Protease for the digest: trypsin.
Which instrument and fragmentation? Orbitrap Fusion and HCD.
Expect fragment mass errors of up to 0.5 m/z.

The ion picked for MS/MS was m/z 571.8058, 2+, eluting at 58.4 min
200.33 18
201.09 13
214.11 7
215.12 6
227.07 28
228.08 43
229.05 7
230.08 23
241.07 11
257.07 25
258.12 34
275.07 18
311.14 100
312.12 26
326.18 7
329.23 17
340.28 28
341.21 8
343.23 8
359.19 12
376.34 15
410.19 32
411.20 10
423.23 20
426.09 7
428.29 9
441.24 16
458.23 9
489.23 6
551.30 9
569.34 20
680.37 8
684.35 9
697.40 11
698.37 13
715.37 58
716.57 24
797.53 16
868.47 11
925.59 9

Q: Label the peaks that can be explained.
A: {"a2+": 200.33, "b2+": 228.08, "y2-H2O+": 257.07, "y2-NH3+": 258.12, "y2+": 275.07, "b3-H2O+": 311.14, "b3+": 329.23, "y3-NH3+": 359.19, "y3+": 376.34, "b4-H2O+": 410.19, "b4+": 428.29, "y4+": 489.23, "y6-H2O+": 697.40, "y6-NH3+": 698.37, "y6+": 715.37, "b8+": 868.47}

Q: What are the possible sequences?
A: NLTVPELTQQ - 99%